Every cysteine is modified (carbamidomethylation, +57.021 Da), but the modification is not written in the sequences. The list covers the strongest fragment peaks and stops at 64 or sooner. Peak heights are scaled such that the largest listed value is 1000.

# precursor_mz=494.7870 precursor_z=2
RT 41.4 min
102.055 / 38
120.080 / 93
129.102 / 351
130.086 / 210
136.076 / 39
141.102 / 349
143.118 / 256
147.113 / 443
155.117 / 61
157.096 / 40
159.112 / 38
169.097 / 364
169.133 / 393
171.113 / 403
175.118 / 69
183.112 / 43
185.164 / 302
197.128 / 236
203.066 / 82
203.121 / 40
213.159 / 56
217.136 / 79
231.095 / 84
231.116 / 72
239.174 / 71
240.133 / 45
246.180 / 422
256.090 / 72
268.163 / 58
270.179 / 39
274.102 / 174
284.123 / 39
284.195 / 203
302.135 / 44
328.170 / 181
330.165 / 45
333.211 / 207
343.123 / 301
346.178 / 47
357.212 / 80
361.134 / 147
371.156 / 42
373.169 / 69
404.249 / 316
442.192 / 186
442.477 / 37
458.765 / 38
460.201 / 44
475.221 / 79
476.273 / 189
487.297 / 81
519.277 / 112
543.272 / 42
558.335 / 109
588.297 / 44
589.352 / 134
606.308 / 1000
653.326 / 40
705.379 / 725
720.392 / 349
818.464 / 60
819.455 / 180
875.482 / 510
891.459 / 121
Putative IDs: {"LGLVSDASVK": "99%"}
Elemental formula: C43H77N11O15
Monoisotopic mass: 987.5601 Da
Backbone bonds with an ion: 9 of 9
Source protein: Late competence development protein ComFB (HMPREF9195_02176, A0AA87NK69)
Measured neutral mass: 987.559 Da
Interpreted peaks: y1-H2O (129.10) | y1-NH3 (130.09) | a2 (143.12) | y1 (147.11) | b2 (171.11) | int. LV-CO (185.16) | int. SD (203.07) | int. LV (213.16) | y2 (246.18) | int. SDA-H2O (256.09) | int. GLV (270.18) | int. SDA (274.10) | int. VSD-H2O (284.12) | b3 (284.20) | int. VSD (302.14) | y3 (333.21) | int. GLVS (357.21) | int. SDAS (361.13) | int. VSDA (373.17) | y4 (404.25) | y5 (519.28) | y6-H2O (588.30) | y6 (606.31) | y7 (705.38) | y8 (818.46) | y9 (875.48)

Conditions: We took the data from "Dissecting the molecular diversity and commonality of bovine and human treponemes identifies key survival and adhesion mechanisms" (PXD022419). Conditions of this sample: material: cell pellet. Cleaved with trypsin. Recorded on Q Exactive.